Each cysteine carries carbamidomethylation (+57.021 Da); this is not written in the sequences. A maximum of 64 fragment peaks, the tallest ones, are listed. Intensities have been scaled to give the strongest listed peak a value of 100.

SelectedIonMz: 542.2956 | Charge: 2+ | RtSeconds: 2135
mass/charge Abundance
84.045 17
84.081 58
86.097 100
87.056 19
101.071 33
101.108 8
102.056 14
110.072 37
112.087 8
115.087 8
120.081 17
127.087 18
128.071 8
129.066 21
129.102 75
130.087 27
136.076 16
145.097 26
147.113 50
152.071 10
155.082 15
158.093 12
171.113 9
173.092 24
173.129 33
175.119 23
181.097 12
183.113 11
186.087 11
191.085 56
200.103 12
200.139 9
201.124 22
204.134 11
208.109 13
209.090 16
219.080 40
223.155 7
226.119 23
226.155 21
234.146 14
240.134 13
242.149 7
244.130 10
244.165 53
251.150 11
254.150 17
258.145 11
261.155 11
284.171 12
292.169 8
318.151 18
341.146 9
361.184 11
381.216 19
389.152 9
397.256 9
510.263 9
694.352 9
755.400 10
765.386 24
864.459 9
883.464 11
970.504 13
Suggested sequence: ISGAGSVDLHK
Posterior probability: 99%
Also possible: none found
Mods: none; Chemical formula: C46H78N14O16; Bonds covered: 7 of 10; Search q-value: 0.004; Order taken from the database: G5-D8
Interpreted peaks: [(86.097, "immonium L/I"), (129.102, "y1-H2O"), (84.081, "immonium K-NH3"), (147.113, "y1"), (110.072, "immonium H"), (173.129, "a2"), (130.087, "y1-NH3"), (226.119, "internal GSV-H2O"), (201.124, "b2"), (970.504, "y10"), (240.134, "b3-H2O"), (284.171, "y2"), (186.087, "internal GAG"), (258.145, "b3"), (883.464, "y9"), (183.113, "b2-H2O"), (244.130, "internal GSV"), (755.400, "y7"), (397.256, "y3"), (101.108, "immonium K")]
Likely also present: M(ox)AVANAQFSK, charge 2, m/z 541.77; its peaks: b2 219.080, y2 234.146, b3 318.151, y3 381.216, y6 694.352, y7 765.386, y8 864.459

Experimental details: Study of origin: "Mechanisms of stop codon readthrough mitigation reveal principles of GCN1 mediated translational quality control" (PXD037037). Species listed for the study: Caenorhabditis elegans and Homo sapiens. enzyme=trypsin. Precursors were fragmented using HCD; instrument: Q Exactive HF.